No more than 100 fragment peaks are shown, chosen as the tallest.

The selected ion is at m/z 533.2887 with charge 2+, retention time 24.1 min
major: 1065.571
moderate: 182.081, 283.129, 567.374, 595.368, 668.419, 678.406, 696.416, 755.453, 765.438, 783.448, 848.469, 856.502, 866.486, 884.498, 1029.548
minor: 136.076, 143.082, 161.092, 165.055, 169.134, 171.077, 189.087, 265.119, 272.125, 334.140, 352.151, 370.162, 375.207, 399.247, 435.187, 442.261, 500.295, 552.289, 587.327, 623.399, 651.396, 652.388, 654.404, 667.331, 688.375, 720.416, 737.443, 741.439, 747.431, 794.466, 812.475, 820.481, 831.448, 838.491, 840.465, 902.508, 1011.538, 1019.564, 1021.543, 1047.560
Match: RKNPVTSTY
Confidence: 99%
Other possibilities: n/a
PTMs: none
Elemental formula: C46H76N14O15
Cleavages seen: 5 of 8
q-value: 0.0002
Protein's organism: Homo sapiens
Measured neutral mass: 1064.563 Da
Order not shown by the fragments: R1-N3, P4-V5
Assigned peaks: 182.081 y_1, 283.129 y_2, 370.162 y_3, 667.331 y_6, 399.247 b_3, 595.368 b_5, 696.416 b_6, 783.448 b_7, 884.498 b_8, 265.119 y_2-H2O, 352.151 y_3-H2O, 678.406 b_6-H2O, 765.438 b_7-H2O, 866.486 b_8-H2O, 567.374 a_5, 668.419 a_6, 755.453 a_7, 856.502 a_8, 1065.571 parent, 136.076 Imm-Y

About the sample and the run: The material is from Homo sapiens. Experimental condition: material: primary tumor tissue (colon); clinical group: colorectal adenocarcinoma; extract: HLA class I peptides (W6/32 immunoprecipitation). The samples were not digested with a protease. The mass spectrometer was Orbitrap Ascend.